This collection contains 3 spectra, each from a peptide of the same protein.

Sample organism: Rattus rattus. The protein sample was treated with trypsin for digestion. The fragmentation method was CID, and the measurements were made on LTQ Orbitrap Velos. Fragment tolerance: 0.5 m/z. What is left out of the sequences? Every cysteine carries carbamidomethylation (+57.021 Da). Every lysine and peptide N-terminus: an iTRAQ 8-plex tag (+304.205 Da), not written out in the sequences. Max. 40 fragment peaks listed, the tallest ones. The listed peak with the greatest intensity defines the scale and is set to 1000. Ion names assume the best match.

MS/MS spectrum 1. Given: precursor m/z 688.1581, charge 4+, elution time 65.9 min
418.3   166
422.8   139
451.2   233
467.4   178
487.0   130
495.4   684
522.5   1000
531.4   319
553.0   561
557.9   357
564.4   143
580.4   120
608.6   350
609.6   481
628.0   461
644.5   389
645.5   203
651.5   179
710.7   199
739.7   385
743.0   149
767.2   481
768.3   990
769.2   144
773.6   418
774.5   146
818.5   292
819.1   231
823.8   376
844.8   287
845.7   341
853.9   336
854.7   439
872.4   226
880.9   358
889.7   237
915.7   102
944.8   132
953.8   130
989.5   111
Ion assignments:
y6: 989.5
y6 2+: 495.4
y7 2+: 553.0
y8 2+: 609.6
y10 2+: 739.7
y11 2+: 768.3
y12 2+: 818.5
y13 2+: 853.9
y14 2+: 889.7
y15 2+: 953.8
b1: 418.3
b2: 531.4
b3: 644.5
b4: 773.6
b11 2+: 710.7
b12 2+: 767.2
b13 2+: 823.8
b10-H2O 2+: 628.0
b3 13C: 645.5
b4 13C: 774.5
Peptide matches: {"LLLEAQAATGFLLDPVKGER": "99%"}

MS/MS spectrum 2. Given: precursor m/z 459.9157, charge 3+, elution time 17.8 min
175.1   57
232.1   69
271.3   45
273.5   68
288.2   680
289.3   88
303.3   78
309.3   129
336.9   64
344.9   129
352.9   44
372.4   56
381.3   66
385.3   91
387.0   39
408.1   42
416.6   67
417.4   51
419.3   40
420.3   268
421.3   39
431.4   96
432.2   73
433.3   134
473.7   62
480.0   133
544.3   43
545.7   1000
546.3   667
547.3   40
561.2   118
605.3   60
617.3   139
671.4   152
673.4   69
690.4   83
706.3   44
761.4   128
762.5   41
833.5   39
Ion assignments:
y1: 175.1
y2: 303.3
y4: 561.2
y5: 690.4
y6: 761.4
y6 2+: 381.3
b1: 433.3
b2: 546.3
b3: 617.3
b3 2+: 309.3
b4 2+: 344.9
y4-NH3: 544.3
b4-NH3: 671.4
b2 13C: 547.3
y6 13C: 762.5
Peptide matches: {"QLAAEEEQR": "90%"}

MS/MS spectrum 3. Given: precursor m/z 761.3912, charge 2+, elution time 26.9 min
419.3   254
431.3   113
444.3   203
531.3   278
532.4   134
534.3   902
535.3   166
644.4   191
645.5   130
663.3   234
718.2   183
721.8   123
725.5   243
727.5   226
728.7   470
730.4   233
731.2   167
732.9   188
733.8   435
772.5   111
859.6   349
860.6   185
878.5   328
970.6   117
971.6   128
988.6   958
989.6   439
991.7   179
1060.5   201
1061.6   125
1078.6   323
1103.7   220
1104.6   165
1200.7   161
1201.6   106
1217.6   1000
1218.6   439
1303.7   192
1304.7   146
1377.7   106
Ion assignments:
y4: 444.3
y5: 531.3
y6: 644.4
y7: 772.5
y8: 859.6
y9: 988.6
y10: 1103.7
b1: 419.3
b2: 534.3
b3: 663.3
b5: 878.5
b6: 991.7
b7: 1078.6
y9-NH3: 971.6
b7-H2O: 1060.5
b2 13C: 535.3
y8 13C: 860.6
y9 13C: 989.6
b7-H2O 13C: 1061.6
y10 13C: 1104.6
Peptide matches: {"NDESQLSPATR": "99%"}

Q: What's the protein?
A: Plectin (Plec, P30427, Rattus norvegicus).